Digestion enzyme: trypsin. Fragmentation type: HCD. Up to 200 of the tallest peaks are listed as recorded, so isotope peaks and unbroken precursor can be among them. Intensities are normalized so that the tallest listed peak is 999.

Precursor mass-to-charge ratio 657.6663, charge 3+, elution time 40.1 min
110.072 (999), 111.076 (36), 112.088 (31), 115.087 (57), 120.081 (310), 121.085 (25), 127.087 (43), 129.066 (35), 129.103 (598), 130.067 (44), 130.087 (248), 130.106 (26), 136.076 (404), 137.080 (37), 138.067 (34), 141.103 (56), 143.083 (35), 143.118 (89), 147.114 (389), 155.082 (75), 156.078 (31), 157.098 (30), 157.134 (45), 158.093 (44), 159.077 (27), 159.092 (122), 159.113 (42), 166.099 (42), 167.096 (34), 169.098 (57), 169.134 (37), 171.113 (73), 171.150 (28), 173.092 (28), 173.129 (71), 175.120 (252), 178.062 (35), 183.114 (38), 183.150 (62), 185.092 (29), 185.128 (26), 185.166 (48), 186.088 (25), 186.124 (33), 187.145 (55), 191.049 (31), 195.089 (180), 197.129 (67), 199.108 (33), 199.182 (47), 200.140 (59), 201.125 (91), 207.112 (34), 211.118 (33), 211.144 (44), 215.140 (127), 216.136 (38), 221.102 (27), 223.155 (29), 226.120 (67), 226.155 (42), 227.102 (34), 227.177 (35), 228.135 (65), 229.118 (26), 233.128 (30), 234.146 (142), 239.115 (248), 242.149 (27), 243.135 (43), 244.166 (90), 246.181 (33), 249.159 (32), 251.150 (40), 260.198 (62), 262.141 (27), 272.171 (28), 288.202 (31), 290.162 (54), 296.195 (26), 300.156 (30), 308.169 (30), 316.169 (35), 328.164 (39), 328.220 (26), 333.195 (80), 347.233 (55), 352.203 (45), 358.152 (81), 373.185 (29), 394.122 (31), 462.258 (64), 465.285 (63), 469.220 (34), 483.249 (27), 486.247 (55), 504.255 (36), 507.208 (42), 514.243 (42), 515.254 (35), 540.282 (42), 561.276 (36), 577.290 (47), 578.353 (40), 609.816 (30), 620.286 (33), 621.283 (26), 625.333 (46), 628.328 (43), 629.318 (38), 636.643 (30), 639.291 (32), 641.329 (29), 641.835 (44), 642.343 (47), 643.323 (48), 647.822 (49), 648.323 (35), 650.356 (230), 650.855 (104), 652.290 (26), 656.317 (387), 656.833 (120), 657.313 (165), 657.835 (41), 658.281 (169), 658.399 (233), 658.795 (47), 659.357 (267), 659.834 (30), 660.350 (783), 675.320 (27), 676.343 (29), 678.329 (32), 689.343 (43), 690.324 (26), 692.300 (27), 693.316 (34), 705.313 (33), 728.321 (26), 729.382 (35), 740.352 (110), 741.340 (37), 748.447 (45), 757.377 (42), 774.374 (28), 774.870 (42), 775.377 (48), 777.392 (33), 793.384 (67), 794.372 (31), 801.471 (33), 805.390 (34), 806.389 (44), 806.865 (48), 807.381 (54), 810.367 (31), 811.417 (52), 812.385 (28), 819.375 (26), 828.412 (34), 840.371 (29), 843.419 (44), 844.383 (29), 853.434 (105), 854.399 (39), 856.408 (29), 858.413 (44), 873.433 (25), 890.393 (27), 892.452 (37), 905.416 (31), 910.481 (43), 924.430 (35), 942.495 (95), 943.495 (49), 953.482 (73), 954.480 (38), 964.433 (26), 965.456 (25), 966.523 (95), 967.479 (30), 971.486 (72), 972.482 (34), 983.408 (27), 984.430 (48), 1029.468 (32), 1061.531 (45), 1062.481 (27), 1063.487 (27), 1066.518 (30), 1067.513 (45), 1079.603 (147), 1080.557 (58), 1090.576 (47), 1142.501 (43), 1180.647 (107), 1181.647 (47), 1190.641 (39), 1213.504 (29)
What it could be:
1. KGPAFGMPGVHVDGM[Oxidation]DVLK (confidence 0.90)
Theoretical neutral mass: 1969.9754 Da
Precursor error: +0.9 ppm
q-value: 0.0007
Stretches of unproven order: K1-G2, P3-F5, G6-M7, P8-G9, D13-D16
Fragment ions:
147.114 y1+
260.198 y2+
793.384 y7+
892.452 y8+
515.254 y9++
641.835 y12++
186.124 b2+
251.150 b5++
689.343 b7+
843.419 b9+
942.495 b10+
540.282 b11++
806.865 b16++
856.408 b17++
129.103 y1-H2O+
130.087 y1-NH3+
660.350 y6-H2O+
729.382 y7-CH4SO+
775.377 y7-H2O+
169.098 b2-NH3+
1061.531 b11-H2O+
740.352 b15-H2O++
226.120 int(GPA)
316.169 int(PAF)
110.072 imm. H
120.081 imm. F
111.076 imm. H isotope
121.085 imm. F isotope
130.106 y1-H2O+ isotope
943.495 b10+ isotope